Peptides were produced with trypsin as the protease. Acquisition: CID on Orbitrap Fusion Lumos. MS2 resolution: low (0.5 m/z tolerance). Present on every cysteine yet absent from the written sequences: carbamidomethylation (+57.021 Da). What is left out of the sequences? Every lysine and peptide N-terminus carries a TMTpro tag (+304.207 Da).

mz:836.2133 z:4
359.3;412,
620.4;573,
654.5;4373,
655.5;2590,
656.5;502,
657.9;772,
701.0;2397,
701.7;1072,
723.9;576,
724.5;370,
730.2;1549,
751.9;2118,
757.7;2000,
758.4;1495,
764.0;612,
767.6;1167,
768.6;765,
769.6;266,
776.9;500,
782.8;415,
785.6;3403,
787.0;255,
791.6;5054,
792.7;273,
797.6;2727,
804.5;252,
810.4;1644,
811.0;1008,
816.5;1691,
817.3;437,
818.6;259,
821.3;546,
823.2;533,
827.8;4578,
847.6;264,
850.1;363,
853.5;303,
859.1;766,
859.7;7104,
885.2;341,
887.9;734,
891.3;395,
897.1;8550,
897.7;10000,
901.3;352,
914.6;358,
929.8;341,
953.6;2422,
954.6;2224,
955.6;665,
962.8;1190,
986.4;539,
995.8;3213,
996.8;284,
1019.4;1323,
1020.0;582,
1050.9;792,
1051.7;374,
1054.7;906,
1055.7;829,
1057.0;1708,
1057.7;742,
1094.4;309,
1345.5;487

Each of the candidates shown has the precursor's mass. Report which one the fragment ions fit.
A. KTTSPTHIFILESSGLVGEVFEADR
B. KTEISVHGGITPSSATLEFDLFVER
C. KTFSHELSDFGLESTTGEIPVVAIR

The answer is C, KTFSHELSDFGLESTTGEIPVVAIR. Matched ions (b and y): 3 for A, 5 for B and 20 for C.

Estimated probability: 0.99
Fragment ions: b19 3+ = 897.1 | b9 2+ = 827.8 | y6 = 654.5 | y9 = 953.6 | b13 3+ = 701.0 | y21 3+ or b15-H2O 3+ = 757.7 | b24 3+ = 1057.0 | b17 3+ = 816.5 | y7 = 767.6 | y10 = 1054.7 | b12 2+ = 986.4 | y3 = 359.3 | b10 2+ = 901.3 | b14 2+ = 1094.4